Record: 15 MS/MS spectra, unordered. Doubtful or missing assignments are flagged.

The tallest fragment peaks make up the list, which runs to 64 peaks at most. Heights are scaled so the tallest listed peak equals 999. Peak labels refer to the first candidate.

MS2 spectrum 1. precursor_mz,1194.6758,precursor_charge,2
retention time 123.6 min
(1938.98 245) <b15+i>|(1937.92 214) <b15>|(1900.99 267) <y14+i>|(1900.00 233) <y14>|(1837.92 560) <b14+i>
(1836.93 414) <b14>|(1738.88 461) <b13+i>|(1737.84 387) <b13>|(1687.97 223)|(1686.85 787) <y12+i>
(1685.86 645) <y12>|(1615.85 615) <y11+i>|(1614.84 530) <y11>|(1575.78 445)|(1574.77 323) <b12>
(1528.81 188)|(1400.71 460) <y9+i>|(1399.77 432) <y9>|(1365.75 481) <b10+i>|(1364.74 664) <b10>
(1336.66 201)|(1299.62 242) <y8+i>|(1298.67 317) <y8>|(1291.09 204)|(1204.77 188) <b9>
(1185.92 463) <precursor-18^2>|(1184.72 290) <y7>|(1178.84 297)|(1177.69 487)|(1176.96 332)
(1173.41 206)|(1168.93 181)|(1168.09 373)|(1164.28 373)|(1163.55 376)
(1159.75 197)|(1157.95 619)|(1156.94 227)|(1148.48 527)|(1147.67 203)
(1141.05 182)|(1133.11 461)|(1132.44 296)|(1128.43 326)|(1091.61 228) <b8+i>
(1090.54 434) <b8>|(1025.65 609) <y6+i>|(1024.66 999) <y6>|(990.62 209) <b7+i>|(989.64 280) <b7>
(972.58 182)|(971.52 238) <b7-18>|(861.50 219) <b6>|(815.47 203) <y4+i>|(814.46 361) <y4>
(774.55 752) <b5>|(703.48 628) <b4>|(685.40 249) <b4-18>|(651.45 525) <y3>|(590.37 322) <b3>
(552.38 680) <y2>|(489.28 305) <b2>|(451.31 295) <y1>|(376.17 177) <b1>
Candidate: [TMTpro]-AITIASQTNC[Carbamidomethyl]PLYVTK[TMTpro] (confidence 0.99)
Elemental formula: C94[13C]14H180N22[15N]4O31S
Protein: Dihydropyrimidinase-related protein 3 (DPYSL3, Q14195)
Location: 239-254
Observed mass: 2387.337 Da

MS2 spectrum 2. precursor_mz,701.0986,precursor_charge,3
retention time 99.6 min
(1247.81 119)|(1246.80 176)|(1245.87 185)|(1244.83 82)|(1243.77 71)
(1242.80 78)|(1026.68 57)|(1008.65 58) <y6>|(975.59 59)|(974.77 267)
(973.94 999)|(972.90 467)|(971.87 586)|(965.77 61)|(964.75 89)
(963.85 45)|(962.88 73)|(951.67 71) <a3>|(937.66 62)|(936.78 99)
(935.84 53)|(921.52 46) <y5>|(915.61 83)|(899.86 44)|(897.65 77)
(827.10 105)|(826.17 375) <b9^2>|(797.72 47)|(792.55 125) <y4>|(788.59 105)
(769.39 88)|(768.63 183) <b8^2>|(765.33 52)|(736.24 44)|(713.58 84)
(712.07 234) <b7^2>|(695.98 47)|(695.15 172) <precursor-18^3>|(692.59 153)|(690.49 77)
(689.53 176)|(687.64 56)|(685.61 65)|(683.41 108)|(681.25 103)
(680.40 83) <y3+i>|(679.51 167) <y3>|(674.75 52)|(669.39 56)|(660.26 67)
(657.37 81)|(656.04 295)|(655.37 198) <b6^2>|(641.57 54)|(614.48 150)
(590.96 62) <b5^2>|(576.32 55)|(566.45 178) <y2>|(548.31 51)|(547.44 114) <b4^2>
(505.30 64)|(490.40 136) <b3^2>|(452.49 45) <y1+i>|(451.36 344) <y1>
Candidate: [TMTpro]-K[TMTpro]IENSELLDK[TMTpro] (confidence 0.99)
Elemental formula: C75[13C]21H164N16[15N]6O28
Protein: Zinc finger CCCH-type antiviral protein 1 (ZC3HAV1, Q7Z2W4)
Location: 761-770
Observed mass: 2100.274 Da

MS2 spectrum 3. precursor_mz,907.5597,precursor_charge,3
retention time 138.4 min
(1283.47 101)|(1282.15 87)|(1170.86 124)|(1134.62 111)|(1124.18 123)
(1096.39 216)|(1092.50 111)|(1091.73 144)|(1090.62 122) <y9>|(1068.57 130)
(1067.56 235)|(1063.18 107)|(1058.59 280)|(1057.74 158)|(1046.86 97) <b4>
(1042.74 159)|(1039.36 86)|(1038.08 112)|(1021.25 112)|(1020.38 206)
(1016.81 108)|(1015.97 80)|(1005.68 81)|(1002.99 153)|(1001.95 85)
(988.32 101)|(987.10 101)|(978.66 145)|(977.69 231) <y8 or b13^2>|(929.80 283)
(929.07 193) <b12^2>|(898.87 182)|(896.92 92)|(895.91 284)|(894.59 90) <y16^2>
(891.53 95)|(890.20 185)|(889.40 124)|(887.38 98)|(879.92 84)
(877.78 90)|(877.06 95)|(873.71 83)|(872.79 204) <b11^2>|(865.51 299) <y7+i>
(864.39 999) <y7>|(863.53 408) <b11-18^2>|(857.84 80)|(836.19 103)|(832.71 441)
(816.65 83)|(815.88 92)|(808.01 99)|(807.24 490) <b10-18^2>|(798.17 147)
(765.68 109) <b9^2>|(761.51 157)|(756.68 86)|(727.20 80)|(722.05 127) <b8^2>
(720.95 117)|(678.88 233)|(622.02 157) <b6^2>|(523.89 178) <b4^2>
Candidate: [TMTpro]-K[TMTpro]PVIPVLSSTILPSTYQIR (confidence 0.99)
Elemental formula: C114[13C]14H216N26[15N]4O33
Protein: Phosphoinositide 3-kinase regulatory subunit 4 (PIK3R4, Q99570)
Location: 918-936
Observed mass: 2719.657 Da

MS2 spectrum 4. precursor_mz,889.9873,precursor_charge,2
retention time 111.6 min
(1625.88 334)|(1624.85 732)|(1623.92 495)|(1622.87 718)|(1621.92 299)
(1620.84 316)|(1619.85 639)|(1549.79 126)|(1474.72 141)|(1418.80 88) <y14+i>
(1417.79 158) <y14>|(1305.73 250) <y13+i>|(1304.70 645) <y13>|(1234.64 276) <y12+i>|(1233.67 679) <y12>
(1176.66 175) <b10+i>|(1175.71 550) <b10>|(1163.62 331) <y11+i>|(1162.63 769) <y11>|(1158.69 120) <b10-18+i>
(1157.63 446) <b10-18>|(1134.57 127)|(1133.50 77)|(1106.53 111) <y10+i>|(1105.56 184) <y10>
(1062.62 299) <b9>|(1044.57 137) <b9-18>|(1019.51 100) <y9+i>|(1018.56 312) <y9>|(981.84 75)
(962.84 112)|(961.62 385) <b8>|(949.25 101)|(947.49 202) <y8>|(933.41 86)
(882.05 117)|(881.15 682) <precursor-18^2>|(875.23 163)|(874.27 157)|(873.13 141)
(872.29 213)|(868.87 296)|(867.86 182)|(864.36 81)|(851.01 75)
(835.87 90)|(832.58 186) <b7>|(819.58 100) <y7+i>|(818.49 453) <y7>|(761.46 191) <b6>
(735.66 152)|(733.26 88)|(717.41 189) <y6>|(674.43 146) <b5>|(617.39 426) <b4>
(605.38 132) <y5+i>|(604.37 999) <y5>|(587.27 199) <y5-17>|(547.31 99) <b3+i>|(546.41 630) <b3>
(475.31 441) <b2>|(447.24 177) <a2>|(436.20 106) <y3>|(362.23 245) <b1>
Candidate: [TMTpro]-GLAAGSAETLPANFR (confidence 0.99)
Elemental formula: C72[13C]7H128N20[15N]2O24
Protein: Liprin-alpha-1 (PPFIA1, Q13136)
Location: 1151-1165
Observed mass: 1777.960 Da

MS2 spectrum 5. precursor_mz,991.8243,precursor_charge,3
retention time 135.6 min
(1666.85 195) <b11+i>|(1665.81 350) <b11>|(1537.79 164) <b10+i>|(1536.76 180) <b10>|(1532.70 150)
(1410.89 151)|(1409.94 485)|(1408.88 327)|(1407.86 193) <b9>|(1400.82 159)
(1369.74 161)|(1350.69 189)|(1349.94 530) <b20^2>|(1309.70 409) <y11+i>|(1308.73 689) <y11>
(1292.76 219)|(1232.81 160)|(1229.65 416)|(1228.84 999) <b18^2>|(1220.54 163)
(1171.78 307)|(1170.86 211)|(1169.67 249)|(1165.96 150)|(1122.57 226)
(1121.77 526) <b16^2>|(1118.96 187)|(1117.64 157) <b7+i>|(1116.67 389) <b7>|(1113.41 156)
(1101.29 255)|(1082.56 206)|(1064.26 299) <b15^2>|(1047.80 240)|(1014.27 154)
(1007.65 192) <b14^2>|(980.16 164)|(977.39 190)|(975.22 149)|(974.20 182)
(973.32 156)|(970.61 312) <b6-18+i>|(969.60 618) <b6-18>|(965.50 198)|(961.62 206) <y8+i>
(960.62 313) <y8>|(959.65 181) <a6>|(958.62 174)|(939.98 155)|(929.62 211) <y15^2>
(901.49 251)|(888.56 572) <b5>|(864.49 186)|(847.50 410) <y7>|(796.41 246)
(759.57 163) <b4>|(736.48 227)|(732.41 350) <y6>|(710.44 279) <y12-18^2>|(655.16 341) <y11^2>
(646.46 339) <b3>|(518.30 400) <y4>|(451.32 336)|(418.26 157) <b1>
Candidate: [TMTpro]-LVELEVEC[Carbamidomethyl]MEEPNHLDVDLETR (confidence 0.99)
Elemental formula: C120[13C]7H206N30[15N]2O45S2
Protein: Chromodomain-helicase-DNA-binding protein 8 (CHD8, Q9HCK8)
Location: 2293-2314
Observed mass: 2972.451 Da

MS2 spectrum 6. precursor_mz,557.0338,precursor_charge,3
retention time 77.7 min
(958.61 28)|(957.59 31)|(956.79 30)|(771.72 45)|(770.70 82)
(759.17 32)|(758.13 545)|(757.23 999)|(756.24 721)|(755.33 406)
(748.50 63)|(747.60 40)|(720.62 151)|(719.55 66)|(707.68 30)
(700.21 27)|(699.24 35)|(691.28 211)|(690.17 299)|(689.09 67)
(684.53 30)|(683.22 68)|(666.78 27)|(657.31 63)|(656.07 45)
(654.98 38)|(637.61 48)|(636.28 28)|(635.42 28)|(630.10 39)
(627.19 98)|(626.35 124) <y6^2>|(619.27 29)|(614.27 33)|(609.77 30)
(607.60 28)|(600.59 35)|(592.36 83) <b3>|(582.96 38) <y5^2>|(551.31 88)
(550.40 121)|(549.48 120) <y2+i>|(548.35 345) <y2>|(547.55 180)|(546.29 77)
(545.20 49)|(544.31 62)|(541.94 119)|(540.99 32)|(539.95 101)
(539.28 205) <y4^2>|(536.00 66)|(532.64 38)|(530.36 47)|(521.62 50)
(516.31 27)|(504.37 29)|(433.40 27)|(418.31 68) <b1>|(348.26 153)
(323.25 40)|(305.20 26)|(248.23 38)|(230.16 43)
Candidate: [TMTpro]-LSSPK[TMTpro]PK[TMTpro] (confidence 0.90)
Elemental formula: C58[13C]21H136N12[15N]6O19
Protein: E3 ubiquitin-protein ligase MYCBP2 (MYCBP2, O75592)
Location: 2819-2825
Observed mass: 1668.080 Da

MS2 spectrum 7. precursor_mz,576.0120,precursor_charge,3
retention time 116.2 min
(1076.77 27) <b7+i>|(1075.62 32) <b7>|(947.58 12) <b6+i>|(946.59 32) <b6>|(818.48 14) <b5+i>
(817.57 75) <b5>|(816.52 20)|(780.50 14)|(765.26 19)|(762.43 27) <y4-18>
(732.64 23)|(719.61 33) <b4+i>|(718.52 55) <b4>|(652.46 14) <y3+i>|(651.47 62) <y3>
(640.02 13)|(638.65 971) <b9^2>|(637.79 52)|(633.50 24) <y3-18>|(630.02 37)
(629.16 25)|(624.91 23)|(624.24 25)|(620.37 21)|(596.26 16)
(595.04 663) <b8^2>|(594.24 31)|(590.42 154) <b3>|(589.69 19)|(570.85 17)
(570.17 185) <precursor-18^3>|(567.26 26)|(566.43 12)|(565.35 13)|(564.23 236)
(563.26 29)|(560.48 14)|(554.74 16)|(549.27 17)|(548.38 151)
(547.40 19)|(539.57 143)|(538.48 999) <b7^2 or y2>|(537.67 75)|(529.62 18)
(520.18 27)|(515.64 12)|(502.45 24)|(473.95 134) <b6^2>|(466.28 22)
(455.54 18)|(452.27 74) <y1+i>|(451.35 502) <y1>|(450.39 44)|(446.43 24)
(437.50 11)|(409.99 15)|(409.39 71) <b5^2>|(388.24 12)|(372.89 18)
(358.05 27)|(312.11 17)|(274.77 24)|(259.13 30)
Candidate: [TMTpro]-LTAQVEELSK[TMTpro] (confidence 0.99)
Elemental formula: C64[13C]14H134N14[15N]4O24
Protein: Isoform 2 of Nuclear mitotic apparatus protein 1 (NUMA1, Q14980-2)
Location: 1533-1542
Observed mass: 1725.014 Da

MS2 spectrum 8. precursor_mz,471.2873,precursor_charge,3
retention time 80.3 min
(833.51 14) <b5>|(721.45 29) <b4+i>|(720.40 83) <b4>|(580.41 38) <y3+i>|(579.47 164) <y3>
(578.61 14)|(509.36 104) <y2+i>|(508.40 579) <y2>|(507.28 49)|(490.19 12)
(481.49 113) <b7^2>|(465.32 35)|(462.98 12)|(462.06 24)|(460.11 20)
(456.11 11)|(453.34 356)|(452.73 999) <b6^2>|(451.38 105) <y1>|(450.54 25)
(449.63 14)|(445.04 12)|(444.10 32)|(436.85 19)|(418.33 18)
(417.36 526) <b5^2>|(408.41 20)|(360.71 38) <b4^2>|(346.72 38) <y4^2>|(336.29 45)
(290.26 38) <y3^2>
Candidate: [TMTpro]-ASEQLAGK[TMTpro] (confidence 0.99)
Elemental formula: C49[13C]14H108N12[15N]4O19
Protein: Arginase-1 (ARG1, P05089)
Location: 76-83
Observed mass: 1410.840 Da

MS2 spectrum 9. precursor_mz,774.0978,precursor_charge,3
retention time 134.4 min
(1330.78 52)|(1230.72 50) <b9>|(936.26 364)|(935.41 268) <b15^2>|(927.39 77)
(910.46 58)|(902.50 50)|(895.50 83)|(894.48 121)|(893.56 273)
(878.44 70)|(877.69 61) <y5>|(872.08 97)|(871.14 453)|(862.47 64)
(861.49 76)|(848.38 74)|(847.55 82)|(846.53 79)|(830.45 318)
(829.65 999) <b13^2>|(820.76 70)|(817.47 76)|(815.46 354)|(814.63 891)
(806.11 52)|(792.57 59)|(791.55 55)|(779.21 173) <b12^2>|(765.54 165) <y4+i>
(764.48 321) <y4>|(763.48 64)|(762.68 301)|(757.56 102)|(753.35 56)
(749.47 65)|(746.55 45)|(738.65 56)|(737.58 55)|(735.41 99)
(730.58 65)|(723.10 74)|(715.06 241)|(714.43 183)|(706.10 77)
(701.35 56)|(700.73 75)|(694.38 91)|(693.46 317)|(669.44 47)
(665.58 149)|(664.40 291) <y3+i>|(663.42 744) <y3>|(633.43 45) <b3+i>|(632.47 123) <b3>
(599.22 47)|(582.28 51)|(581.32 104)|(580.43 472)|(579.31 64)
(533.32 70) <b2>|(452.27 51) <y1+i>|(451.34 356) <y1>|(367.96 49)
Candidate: [TMTpro]-IDVPTADVDVNLTPDK[TMTpro] (confidence 0.99)
Elemental formula: C90[13C]14H172N20[15N]4O34
Protein: PMS1 protein homolog 1 (PMS1, P54277)
Location: 299-314
Observed mass: 2319.272 Da

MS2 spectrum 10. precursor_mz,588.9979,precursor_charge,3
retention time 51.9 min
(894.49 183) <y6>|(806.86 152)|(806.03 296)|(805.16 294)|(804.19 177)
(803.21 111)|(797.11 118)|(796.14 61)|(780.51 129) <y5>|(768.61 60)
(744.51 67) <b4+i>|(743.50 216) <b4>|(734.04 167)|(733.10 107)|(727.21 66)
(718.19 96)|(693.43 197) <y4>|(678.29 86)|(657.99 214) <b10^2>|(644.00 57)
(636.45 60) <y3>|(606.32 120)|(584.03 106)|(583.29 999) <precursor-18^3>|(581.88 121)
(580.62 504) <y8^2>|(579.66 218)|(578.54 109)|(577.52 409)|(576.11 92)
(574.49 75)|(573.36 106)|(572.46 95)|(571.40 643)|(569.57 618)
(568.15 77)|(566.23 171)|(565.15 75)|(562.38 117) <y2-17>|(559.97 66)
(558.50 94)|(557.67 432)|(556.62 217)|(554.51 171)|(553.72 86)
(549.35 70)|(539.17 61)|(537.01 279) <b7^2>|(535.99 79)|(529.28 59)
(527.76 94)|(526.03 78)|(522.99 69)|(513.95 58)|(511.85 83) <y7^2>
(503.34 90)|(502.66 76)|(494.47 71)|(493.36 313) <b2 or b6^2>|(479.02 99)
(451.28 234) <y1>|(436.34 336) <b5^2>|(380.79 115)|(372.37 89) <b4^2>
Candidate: [TMTpro]-TSIHQNSGGQK[TMTpro] (confidence 0.99)
Elemental formula: C62[13C]14H127N19[15N]4O24
Protein: Sentrin-specific protease 6 (SENP6, Q9GZR1)
Location: 254-264
Observed mass: 1763.972 Da

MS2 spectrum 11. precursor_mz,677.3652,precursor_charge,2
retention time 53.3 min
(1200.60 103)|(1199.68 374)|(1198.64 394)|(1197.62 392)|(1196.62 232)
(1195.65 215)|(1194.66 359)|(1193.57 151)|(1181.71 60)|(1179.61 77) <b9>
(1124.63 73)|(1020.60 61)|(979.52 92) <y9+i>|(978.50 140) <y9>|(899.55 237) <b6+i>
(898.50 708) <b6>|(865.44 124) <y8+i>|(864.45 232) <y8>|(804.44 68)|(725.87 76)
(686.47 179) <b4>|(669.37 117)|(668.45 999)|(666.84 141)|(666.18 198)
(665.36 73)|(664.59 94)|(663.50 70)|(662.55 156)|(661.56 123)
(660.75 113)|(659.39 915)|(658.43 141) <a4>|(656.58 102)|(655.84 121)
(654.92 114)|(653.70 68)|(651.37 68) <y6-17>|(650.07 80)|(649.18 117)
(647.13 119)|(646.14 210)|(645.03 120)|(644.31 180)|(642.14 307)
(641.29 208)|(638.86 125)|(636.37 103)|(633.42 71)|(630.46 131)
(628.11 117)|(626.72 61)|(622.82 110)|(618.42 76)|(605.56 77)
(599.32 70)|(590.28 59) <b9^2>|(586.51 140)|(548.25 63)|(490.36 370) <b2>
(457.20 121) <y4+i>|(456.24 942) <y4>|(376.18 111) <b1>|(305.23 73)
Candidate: [TMTpro]-ANPVPDGHSR (confidence 0.95)
Elemental formula: C51[13C]7H93N17[15N]2O18
Protein: Endothelin-converting enzyme 1 (ECE1, P42892)
Location: 136-145
Observed mass: 1352.716 Da

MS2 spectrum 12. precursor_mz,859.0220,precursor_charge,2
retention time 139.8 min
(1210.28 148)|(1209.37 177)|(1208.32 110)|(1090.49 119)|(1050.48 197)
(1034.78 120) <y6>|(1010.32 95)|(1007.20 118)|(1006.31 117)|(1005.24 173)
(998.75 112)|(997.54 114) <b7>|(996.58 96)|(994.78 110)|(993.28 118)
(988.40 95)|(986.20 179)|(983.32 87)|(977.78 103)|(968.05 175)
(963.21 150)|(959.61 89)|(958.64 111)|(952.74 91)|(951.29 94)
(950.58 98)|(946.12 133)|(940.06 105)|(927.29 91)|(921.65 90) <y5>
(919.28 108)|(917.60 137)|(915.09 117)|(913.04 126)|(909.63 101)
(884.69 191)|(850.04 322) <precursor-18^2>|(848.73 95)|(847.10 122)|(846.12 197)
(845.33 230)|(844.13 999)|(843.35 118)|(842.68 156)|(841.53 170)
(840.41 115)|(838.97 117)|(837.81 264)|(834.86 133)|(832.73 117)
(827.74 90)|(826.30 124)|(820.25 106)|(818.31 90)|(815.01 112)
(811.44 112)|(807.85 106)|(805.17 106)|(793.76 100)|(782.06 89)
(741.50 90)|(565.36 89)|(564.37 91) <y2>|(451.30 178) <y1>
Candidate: [TMTpro]-SFSGLNSRLK[TMTpro] (confidence 0.80); anything else (confidence 0.20)
Observed mass: 1716.029 Da

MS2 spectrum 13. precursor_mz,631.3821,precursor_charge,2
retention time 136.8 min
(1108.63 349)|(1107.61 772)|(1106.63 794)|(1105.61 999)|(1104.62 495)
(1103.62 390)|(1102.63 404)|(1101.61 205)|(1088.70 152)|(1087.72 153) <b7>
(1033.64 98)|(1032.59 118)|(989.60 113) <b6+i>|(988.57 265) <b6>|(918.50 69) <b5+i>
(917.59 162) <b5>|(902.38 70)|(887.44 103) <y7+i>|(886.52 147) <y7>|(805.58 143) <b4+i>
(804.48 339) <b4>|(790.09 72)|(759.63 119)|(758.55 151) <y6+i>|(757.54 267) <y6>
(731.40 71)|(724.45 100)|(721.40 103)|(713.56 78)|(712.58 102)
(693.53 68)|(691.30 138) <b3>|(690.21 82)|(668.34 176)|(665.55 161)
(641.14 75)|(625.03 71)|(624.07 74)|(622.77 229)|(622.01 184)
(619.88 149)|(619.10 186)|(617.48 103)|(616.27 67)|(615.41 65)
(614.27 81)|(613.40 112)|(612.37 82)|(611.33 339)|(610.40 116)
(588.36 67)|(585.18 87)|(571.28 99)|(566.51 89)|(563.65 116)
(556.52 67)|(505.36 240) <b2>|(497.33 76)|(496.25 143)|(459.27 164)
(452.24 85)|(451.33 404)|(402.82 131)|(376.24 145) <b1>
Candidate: [TMTpro]-AEWLLAVR (confidence 0.90)
Elemental formula: C53[13C]7H97N13[15N]2O14
Protein: L-aminoadipate-semialdehyde dehydrogenase-phosphopantetheinyl transferase (AASDHPPT, Q9NRN7)
Location: 31-38
Observed mass: 1260.750 Da

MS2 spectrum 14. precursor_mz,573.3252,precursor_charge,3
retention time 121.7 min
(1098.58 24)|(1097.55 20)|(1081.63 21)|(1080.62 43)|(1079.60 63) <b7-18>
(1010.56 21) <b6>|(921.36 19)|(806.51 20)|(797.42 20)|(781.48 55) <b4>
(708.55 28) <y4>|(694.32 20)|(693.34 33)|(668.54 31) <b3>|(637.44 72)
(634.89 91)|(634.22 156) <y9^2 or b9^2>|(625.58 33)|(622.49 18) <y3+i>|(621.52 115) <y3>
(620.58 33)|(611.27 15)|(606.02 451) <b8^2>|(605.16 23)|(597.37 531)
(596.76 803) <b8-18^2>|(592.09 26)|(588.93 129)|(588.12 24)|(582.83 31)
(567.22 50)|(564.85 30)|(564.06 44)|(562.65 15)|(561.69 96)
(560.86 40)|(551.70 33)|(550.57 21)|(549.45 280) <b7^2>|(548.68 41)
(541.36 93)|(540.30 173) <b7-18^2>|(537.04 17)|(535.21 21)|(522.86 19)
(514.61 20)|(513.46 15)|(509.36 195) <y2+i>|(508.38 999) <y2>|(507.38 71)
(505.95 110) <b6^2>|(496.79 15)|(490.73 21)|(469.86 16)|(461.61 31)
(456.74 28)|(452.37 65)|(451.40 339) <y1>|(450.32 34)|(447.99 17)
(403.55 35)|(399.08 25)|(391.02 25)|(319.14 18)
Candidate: [TMTpro]-FTDINDSLGK[TMTpro] (confidence 0.99)
Elemental formula: C64[13C]14H126N14[15N]4O24
Protein: WW domain-containing oxidoreductase (WWOX, Q9NZC7)
Location: 265-274
Observed mass: 1716.954 Da

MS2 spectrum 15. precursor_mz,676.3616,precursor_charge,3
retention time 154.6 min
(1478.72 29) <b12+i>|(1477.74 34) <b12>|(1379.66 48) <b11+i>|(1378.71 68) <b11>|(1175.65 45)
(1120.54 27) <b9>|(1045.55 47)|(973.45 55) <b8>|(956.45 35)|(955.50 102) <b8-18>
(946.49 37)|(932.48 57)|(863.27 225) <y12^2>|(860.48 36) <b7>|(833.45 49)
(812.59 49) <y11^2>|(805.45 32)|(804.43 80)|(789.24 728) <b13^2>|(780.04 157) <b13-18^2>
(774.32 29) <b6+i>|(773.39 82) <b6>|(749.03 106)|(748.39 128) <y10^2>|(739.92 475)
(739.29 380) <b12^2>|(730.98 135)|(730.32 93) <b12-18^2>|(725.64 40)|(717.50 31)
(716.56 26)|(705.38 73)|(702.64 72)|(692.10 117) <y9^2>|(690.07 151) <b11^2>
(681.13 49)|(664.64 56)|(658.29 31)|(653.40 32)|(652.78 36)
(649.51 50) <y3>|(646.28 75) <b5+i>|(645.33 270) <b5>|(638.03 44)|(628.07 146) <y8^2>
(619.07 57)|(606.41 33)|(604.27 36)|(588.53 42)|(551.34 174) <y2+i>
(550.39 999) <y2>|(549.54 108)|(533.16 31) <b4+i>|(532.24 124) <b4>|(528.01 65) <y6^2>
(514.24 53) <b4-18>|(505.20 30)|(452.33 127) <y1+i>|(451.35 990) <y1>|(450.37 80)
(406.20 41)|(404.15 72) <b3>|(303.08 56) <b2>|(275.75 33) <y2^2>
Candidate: [Acetyl]-METQLQSIFEEVVK[TMTpro] (confidence 0.99)
Elemental formula: C84[13C]7H148N18[15N]2O29S
Protein: Mediator of RNA polymerase II transcription subunit 23 (MED23, Q9ULK4)
Location: 1-14
Observed mass: 2026.063 Da

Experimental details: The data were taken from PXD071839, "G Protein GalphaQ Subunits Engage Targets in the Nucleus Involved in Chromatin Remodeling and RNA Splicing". Origin (species): Homo sapiens. Proteins were cut into peptides with trypsin. The instrument in this experiment was Orbitrap Fusion; ions were fragmented by CID. Fragment tolerance: 0.5 m/z.